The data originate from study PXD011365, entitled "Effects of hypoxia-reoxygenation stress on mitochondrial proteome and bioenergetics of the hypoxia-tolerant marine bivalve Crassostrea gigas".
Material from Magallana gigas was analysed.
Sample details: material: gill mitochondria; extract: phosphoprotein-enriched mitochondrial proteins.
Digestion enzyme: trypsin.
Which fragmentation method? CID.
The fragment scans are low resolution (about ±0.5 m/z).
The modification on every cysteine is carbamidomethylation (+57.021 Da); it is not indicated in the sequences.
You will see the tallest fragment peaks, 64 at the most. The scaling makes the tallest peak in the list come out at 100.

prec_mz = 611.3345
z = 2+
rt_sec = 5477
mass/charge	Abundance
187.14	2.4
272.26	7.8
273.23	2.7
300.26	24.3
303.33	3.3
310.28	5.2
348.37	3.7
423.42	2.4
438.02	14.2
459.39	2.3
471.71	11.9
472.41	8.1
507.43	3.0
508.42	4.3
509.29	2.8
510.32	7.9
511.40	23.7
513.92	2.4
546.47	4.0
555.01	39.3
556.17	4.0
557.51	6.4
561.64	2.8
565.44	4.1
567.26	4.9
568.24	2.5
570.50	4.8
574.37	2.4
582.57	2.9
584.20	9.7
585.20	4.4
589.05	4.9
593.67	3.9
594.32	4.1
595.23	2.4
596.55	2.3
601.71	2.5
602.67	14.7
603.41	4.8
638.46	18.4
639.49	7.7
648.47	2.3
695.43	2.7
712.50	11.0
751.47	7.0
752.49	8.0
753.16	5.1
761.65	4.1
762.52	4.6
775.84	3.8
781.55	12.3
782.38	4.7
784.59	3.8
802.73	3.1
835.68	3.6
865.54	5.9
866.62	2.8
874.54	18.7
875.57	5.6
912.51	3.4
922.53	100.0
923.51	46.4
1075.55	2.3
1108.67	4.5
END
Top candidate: IWGNIQSIYK, probability 99%
Mods: none; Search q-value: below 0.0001; Observed mass: 1220.654 Da; Order not shown by the fragments: none
What each peak is:
272.26  a2
300.26  b2
310.28  y2
423.42  y3
510.32  y4
555.01  y9^2
584.20  b5
585.20  b5 13C
602.67  parent-H2O^2
638.46  y5
639.49  y5 13C
695.43  b6-NH3
712.50  b6
751.47  y6
781.55  b7-H2O
865.54  y7
866.62  y7 13C
912.51  b8
922.53  y8
923.51  y8 13C
1075.55  b9
1108.67  y9